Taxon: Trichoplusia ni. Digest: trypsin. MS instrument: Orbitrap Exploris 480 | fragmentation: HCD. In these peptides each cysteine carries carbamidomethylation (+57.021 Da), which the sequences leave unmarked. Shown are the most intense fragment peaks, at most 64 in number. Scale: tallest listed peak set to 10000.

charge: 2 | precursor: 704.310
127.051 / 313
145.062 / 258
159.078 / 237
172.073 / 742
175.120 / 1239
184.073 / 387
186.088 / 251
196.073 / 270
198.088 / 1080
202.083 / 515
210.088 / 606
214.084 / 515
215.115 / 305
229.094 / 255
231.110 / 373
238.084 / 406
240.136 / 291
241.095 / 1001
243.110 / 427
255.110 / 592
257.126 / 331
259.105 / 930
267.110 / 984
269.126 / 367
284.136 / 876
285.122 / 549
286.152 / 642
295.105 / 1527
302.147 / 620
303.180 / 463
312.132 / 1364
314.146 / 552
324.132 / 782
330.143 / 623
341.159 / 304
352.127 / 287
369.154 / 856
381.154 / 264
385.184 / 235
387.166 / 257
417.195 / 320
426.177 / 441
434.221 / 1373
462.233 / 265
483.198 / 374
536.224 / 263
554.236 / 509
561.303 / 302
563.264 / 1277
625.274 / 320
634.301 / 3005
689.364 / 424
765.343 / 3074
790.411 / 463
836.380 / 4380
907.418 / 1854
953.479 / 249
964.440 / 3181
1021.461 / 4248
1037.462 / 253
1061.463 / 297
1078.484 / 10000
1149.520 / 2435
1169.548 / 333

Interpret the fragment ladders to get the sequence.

Precursor record: m/z 704.310 | charge 2+ | neutral mass 1406.605 Da.

y ladder, starting at 19.018 for water plus a proton, read from the C-terminus:
y1 175.120: +156.102 = R
y2 303.180: +128.060 = Q
y3 434.221: +131.041 = M
y4 563.264: +129.043 = E
y5 634.301: +71.037 = A
y6 765.343: +131.042 = M
y7 836.380: +71.037 = A
y8 907.418: +71.038 = A
y9 964.440: +57.022 = G
y10 1021.461: +57.021 = G
y11 1078.484: +57.023 = G
y12 1149.520: +71.036 = A
The whole peptide (MH+) lies 258.09 above the last y ion, matching perhaps E + E

b series, N-terminal residue first, counted from a proton (1.007):
b ion 172.073: +171.066 = possibly G + N
b ion 259.105: +87.032 = S
b ion 330.143: +71.038 = A
b ion 387.166: +57.023 = G

These steps get as far as [gap 171.066]SAGGGAAMAEMQR, leaving the gaps open.

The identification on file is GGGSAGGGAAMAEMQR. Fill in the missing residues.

Gap 171.066 -> GGG (171.064)
Peptide mass: 1406.603 Da (calculated).

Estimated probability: 0.99
Labelled peaks:
* 127.051 = int GS-H2O
* 145.062 = int GS
* 159.078 = int SA
* 172.073 = b_3
* 175.120 = y_1
* 184.073 = int GGS-H2O
* 186.088 = int AGG
* 202.083 = int GGS
* 231.110 = a_4
* 241.095 = b_4-H2O
* 243.110 = int AGGG
* 257.126 = int GGAA
* 259.105 = b_4
* 286.152 = y_2-NH3
* 302.147 = a_5
* 303.180 = y_2
* 312.132 = b_5-H2O
* 330.143 = b_5
* 369.154 = b_6-H2O
* 387.166 = b_6
* 417.195 = y_3-NH3
* 426.177 = b_7-H2O
* 434.221 = y_3
* 483.198 = b_8-H2O
* 554.236 = b_9-H2O
* 563.264 = y_4
* 625.274 = b_10-H2O
* 634.301 = y_5
* 765.343 = y_6
* 836.380 = y_7
* 907.418 = y_8
* 964.440 = y_9
* 1021.461 = y_10
* 1061.463 = y_11-NH3
* 1078.484 = y_11
* 1149.520 = y_12